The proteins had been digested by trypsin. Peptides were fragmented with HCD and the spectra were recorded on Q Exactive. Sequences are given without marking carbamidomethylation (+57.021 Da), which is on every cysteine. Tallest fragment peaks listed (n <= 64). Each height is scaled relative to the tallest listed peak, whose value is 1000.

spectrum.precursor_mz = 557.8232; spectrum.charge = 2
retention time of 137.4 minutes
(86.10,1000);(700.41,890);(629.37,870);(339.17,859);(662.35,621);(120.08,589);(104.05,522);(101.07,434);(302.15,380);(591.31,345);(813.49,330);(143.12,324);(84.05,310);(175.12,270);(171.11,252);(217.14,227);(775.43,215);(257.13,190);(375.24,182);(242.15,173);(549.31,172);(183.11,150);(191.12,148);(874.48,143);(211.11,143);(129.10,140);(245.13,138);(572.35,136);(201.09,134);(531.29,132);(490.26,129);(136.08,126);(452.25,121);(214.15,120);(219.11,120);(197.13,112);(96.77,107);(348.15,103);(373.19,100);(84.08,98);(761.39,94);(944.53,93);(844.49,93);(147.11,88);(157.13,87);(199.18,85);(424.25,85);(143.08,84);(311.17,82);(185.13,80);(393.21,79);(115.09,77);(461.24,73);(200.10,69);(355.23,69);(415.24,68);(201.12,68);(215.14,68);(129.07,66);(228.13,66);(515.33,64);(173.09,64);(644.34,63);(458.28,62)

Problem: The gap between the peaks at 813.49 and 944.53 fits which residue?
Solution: Observed difference: 131.04. Matching residue: methionine (M). Residue mass: 131.04.

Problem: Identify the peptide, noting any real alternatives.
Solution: GIMLAGGGALVR, probability 99%

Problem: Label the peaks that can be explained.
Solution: 86.10 (imm. L/I); 101.07 (internal AG-CO); 104.05 (imm. M); 129.07 (internal AG); 143.12 (a2); 157.13 (internal LA-CO); 171.11 (b2); 175.12 (y1); 185.13 (internal LA); 217.14 (internal IM-CO); 242.15 (internal LAG); 245.13 (internal IM); 302.15 (b3); 373.19 (internal MLAG); 415.24 (b4); 515.33 (y5); 549.31 (p-NH3^2+); 572.35 (y6); 629.37 (y7); 700.41 (y8); 813.49 (y9); 944.53 (y10)